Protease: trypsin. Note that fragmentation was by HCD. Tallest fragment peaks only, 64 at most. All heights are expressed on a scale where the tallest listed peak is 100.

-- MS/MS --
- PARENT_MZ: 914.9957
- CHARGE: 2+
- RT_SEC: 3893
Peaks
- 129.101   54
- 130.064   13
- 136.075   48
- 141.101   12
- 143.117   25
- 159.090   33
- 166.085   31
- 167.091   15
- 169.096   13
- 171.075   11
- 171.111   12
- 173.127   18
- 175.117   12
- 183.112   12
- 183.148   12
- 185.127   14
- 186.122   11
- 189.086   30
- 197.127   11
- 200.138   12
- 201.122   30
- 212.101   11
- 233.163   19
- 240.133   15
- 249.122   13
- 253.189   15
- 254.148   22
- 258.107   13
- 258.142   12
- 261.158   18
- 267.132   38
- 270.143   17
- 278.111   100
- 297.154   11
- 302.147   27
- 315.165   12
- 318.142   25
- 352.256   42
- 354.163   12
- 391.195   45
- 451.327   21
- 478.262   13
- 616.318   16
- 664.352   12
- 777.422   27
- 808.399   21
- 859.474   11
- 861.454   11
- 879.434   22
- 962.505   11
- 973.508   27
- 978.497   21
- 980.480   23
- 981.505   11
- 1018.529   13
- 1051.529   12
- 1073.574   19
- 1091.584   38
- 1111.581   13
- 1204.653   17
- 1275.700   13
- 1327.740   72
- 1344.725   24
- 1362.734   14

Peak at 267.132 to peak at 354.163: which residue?
The spacing of 87.031 matches serine (S), whose residue mass is 87.032.

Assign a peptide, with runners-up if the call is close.
1. KYSVWIGGSILASLSTF | 0.99

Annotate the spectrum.
136.075 = imm(Y) | 159.090 = imm(W) | 166.085 = y1 | 240.133 = internal GSI-H2O | 249.122 = y2-H2O | 258.142 = internal GSI | 267.132 = y2 | 315.165 = internal IGGS | 354.163 = y3 | 478.262 = b4 | 777.422 = b6 | 978.497 = b9 | 1073.574 = b10-H2O | 1091.584 = b10 | 1204.653 = b11 | 1275.700 = b12 | 1344.725 = b13-H2O | 1362.734 = b13

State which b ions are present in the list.
b4, b6, b9, b10, b11, b12 and b13.

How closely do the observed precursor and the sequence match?
A theoretical m/z of 914.9958 puts the error at -0.1 ppm.

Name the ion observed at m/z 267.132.
The annotation at m/z 267.132 is y2, which stands for the last 2 residues (TF), charge 1+.